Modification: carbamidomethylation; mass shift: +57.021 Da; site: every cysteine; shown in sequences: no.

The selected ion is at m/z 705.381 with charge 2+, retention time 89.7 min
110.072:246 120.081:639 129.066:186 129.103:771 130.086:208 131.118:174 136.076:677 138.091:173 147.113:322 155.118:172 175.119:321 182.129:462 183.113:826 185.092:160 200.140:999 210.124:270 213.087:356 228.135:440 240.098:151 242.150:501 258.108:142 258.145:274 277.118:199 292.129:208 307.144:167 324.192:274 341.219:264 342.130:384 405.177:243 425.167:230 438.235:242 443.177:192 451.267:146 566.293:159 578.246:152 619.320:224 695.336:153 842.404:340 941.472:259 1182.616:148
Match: QVLQVFEQYQK 99%
Modifications: none; Elemental formula: C65H100N16O19; Calculated mass: 1408.7351 Da; Explained intensity: 64%; Backbone bonds with an ion: 8 of 10; Source protein: Sperm-associated antigen 6 (Spag6, Q9JLI7); Stretches of unproven order: Q1-V2, Y9-Q10
Peak annotations:
120.08 → imm. F
129.10 → y1-H2O
130.09 → y1-NH3
136.08 → imm. Y
147.11 → y1
200.14 → a2
210.12 → b2-H2O
228.14 → b2
240.10 → int EQ-H2O
242.15 → int LQ
258.11 → int EQ
258.15 → y2-NH3
277.12 → int FE
292.13 → int QY
324.19 → b3-NH3
341.22 → b3
405.18 → int FEQ
438.24 → y3
451.27 → b4-H2O
566.29 → y4
695.34 → y5
842.40 → y6
941.47 → y7
1182.62 → y9

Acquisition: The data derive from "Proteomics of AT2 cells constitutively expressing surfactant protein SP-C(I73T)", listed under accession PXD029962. The specimen is from Mus musculus. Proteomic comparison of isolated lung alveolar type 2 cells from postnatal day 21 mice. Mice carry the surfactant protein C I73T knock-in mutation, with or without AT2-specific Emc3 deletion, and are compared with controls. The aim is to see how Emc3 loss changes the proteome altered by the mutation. Sample conditions: strain: C57BL/6J; material: isolated lung alveolar type 2 cells; genotype: Sftpc I73T knock-in (I73T/CreERT). Digestion: trypsin. Data were collected with HCD fragmentation on Q Exactive HF.